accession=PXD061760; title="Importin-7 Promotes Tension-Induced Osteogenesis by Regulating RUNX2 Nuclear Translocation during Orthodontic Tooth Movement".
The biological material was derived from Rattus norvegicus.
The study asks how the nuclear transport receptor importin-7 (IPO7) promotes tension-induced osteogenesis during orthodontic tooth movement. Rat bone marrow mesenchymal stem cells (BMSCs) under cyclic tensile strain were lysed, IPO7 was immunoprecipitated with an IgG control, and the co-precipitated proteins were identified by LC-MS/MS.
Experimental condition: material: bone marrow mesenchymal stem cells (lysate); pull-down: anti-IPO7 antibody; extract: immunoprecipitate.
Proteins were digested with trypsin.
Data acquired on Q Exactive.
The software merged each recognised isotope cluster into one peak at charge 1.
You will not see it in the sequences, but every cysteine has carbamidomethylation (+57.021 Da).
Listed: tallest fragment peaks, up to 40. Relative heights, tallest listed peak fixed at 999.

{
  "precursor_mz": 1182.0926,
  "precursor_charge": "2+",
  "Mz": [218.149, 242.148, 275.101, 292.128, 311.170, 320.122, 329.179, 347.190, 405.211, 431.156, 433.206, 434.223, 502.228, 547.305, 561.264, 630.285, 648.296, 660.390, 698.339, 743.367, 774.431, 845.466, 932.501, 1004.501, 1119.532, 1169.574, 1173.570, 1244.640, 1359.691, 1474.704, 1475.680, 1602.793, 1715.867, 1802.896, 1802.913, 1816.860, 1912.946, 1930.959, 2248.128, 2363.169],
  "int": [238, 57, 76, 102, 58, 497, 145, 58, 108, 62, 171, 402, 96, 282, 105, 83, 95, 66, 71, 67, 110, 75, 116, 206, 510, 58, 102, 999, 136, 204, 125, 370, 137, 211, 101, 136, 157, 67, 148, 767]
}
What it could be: {"ATLM[Oxidation]IETIDDHDVKTSKSNTK": "60%", "other": "40%"}
Measured neutral mass: 2362.171 Da
Fragment annotation: a4+ at 405.211, b4+ at 433.206, b9+ at 1004.501, b10+ at 1119.532, precursor-NH3++ at 1173.570, y11+ at 1244.640, y12+ at 1359.691, y13+ at 1474.704, y17-H2O+ at 1912.946, y17+ at 1930.959, precursor+ at 2363.169